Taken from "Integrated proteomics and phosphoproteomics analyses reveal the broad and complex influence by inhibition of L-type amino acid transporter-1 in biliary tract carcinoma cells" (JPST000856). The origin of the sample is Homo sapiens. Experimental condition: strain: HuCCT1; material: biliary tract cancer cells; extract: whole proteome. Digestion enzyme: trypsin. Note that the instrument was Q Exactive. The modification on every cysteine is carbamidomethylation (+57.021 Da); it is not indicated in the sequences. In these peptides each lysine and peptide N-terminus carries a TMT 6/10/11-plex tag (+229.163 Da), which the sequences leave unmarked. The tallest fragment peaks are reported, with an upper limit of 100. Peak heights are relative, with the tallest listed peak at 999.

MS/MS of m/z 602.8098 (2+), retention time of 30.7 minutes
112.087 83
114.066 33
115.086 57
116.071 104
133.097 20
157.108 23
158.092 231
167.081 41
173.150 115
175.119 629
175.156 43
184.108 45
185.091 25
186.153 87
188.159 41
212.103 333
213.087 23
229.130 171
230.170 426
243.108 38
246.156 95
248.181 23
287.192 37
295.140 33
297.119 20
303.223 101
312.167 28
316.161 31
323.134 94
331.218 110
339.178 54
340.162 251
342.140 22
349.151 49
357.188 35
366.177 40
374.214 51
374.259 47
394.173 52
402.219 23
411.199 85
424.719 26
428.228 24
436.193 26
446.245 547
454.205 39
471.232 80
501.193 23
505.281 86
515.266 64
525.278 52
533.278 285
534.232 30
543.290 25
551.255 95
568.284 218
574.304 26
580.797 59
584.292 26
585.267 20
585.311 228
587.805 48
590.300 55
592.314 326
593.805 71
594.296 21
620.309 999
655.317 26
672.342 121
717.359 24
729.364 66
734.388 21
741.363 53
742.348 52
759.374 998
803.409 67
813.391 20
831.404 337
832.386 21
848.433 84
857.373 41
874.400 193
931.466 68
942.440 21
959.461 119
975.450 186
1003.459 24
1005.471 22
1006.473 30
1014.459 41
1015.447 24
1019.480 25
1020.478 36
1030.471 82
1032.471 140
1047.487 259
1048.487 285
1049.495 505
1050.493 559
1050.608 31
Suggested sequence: TDSSPNQAR
Confidence: confident
Modifications: only the fixed ones
Bond coverage: 8 of 8
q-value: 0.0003
Protein match: Polypyrimidine tract-binding protein 1 (PTBP1, P26599)
Position in protein: 138-146
Observed mass: 1203.605 Da
Stretches of unproven order: none
Assigned peaks:
- 112.09: immonium R-17
- 157.11: y1-18
- 158.09: y1-17
- 167.08: int(SP-18)
- 175.12: y1
- 184.11: int(PN-28)
- 185.09: int(SP)
- 212.10: int(PN)
- 229.13: y2-17
- 230.17: tag ion
- 243.11: int(NQ)
- 246.16: y2
- 303.22: a1
- 331.22: b1
- 340.16: int(PNQ)
- 357.19: y3-17
- 374.21: y3
- 411.20: int(PNQA)
- 446.25: b2
- 471.23: y4-17
- 505.28: a3
- 515.27: b3-18
- 533.28: b3
- 568.28: y5-17
- 585.31: y5
- 592.31: a4
- 593.81: precursor-18(2+)
- 594.30: precursor-17(2+)
- 620.31: b4
- 655.32: y6-17
- 672.34: y6
- 717.36: b5
- 741.36: y7-18
- 742.35: y7-17
- 759.37: y7
- 803.41: a6
- 813.39: b6-18
- 831.40: b6
- 857.37: y8-17
- 874.40: y8
- 931.47: a7
- 942.44: b7-17
- 959.46: b7